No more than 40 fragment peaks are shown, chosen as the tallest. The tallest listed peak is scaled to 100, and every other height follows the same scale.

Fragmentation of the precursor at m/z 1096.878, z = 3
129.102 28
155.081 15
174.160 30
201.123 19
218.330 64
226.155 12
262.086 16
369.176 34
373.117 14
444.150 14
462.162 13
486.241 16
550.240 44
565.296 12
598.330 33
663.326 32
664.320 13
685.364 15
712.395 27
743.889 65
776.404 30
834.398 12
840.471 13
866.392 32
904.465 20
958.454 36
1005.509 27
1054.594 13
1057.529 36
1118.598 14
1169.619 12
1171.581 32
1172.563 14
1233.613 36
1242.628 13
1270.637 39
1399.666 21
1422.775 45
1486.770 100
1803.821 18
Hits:
1. DLRNVSTGDVNVEM[+15.9949]NAAPGVDLTQLLNNM[+15.9949]R: very likely
Modified residues: oxidation on M14 and oxidation on M29; Chemical formula: C134H226N42O50S2; Monoisotopic mass: 3287.5874 Da; Intensity explained: 75%; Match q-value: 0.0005; Source protein: Keratin, type I cytoskeletal 10 (KRT10, P13645); Protein's organism: Homo sapiens; Precursor neutral mass: 3287.612 Da
Annotated peaks:
m/z 155.081: int PG
m/z 201.123: a2
m/z 262.086: int M[+15.9949]N
m/z 369.176: int PGVD
m/z 462.162: int EM[+15.9949]NA
m/z 486.241: y4-CH4SO
m/z 550.240: y4
m/z 598.330: b5
m/z 663.326: y5
m/z 685.364: b6
m/z 743.889: y13 2+
m/z 776.404: y6
m/z 840.471: y7-CH4SO
m/z 866.392: b16 2+
m/z 904.465: y7
m/z 958.454: b9
m/z 1005.509: y8
m/z 1054.594: y9-CH4SO
m/z 1057.529: b10
m/z 1118.598: y9
m/z 1169.619: y10-CH4SO
m/z 1171.581: b11
m/z 1233.613: y10
m/z 1270.637: b12
m/z 1399.666: b13
m/z 1422.775: y13-CH4SO
m/z 1486.770: y13

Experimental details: Taxon: Mus musculus. Sample details: material: liver nuclei (MNase-digested chromatin extract); genotype: FLAG-HA-H3.3A heterozygous; treatment: native anti-HA pull-down (bait FLAG-HA-H3.3A nucleosomes); time: CT20; setting: constant darkness after 12 h light-dark entrainment. Cleaved with trypsin. Data were collected on Q Exactive HF.